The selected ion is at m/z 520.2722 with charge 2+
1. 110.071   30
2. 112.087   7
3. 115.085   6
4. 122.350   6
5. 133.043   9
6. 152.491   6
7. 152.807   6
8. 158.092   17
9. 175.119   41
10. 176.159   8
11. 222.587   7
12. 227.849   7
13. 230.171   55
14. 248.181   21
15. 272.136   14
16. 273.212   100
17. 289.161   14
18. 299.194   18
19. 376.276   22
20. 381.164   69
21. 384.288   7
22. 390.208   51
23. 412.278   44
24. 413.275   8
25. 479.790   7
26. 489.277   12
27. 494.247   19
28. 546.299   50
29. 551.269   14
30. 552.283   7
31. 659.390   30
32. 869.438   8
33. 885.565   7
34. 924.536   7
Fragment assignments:
175.119  y1
289.161  y2
390.208  y3
489.277  y4
546.299  y5
659.390  y6
381.164  b1
494.247  b2
551.269  b3
158.092  y1-NH3
272.136  y2-NH3
112.087  Imm-R-NH3
230.171  tag ion
Candidate sequences:
- [TMT6plex]-C[Trioxidation]IGVTNR - 90%
PTMs: a TMT 6/10/11-plex tag on the N-terminus and trioxidation on C1
Precursor error: -3.1 ppm
Intensity explained: 53%
Bonds covered: 6 of 6
Protein: Low-density lipoprotein receptor-related protein 2 (LRP2, P98164)
Order not shown by the fragments: none

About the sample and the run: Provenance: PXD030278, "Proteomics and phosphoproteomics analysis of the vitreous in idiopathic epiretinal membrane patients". The origin of the sample is Homo sapiens. Vitreous lysed with protease and phosphatase inhibitors, acetone-precipitated, trypsin-digested, TMT-labelled, high-pH RP fractionated into 9 fractions, IMAC phosphopeptide enrichment; nanoLC-MS/MS on Orbitrap Exploris 480 with FAIMS, DDA HCD. The sample: material: vitreous humor. Enzymatic digestion was performed using trypsin. MS2 spectra: HCD, acquired on Orbitrap Exploris 480.